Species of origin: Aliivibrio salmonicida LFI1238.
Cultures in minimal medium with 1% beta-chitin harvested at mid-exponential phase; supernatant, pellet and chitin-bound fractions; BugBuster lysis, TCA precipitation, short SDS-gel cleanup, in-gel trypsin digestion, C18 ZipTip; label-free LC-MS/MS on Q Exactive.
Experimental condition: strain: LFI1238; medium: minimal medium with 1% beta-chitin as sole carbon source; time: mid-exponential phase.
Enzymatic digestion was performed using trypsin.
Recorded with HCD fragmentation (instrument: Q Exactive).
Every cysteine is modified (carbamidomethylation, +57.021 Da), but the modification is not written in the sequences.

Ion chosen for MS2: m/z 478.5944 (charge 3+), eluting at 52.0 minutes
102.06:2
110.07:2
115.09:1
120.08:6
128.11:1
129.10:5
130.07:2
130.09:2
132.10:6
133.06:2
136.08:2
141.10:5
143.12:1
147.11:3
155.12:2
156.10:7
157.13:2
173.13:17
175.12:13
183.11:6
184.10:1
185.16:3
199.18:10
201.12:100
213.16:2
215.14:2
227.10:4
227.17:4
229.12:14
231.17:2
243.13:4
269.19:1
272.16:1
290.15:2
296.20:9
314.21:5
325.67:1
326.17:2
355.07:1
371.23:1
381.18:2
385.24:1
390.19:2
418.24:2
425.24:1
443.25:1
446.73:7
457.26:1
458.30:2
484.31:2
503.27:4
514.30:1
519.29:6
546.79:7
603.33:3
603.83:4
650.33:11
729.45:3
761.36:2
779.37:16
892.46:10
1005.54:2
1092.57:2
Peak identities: 175.12 y1 +R, 290.15 y2 +D, 418.24 y3 +K, 519.29 y4 +T, 650.33 y5 +M, 325.67 y5++, 779.37 y6 +E, 390.19 y6++, 892.46 y7 +L, 446.73 y7++, 1005.54 y8 +L, 503.27 y8++, 1092.57 y9 +S, 546.79 y9++, 603.33 y10++ +L, 229.12 b2 +DI, 761.36 y6-H2O, 381.18 y6-H2O++, 201.12 a2, 314.21 a3, 199.18 int(IL-CO), 215.14 int(LE-CO), 227.17 int(IL), 243.13 int(LE), 443.25 int(SLLE), 102.06 imm(E), 603.83 y10++ iso1
Top candidate: DILSLLEMTKDR
How sure: near certain
Runners-up: -
Modifications: none; Elemental formula: C61H108N16O21S; Calculated monoisotopic mass: 1432.7596 Da; Precursor error: +1.3 ppm; Backbone bonds with an ion: 10 of 11; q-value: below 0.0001; Residues whose order the peaks leave open: D1-I2